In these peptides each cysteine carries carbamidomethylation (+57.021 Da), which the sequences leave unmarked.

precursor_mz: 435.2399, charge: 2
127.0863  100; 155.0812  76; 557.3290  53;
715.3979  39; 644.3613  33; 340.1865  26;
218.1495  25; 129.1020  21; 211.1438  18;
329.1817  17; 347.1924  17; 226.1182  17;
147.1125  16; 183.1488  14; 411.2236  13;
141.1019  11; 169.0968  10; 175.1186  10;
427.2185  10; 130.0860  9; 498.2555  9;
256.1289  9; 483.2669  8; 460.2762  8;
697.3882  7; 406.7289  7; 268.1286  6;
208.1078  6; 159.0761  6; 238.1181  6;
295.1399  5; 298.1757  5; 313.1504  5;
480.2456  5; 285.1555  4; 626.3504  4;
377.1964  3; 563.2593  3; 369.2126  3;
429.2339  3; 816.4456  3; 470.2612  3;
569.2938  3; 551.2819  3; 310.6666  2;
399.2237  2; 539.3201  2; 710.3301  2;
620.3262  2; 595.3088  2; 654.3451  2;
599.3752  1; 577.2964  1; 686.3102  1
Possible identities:
- GPASPLEAK | 99%
PTMs: none
Calculated monoisotopic mass: 868.4654 Da
Precursor mass error: -0.2 ppm
Organism: Homo sapiens
Peak annotations:
mz,ion
127.0863,a2
129.1020,y1-H2O
130.0860,y1-NH3
141.1019,int PA-CO
147.1125,y1
155.0812,b2
159.0761,int AS
169.0968,int PA
183.1488,int PL-CO
208.1078,b3-H2O
211.1438,int PL
218.1495,y2
226.1182,b3
238.1181,int PAS-H2O
256.1289,int PAS
285.1555,a4
295.1399,b4-H2O
298.1757,int SPL
313.1504,b4
329.1817,y3-H2O
340.1865,int PLE
347.1924,y3
369.2126,int ASPL
406.7289,y8++
411.2236,int PLEA
427.2185,int SPLE
460.2762,y4
539.3201,y5-H2O
557.3290,y5
595.3088,int PASPLE
626.3504,y6-H2O
644.3613,y6
697.3882,y7-H2O
715.3979,y7

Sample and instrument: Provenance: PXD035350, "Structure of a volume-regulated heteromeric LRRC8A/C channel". Species in the dataset: Homo sapiens and Mus musculus. Protein cleavage by trypsin. Instrument for these spectra: Orbitrap Exploris 480.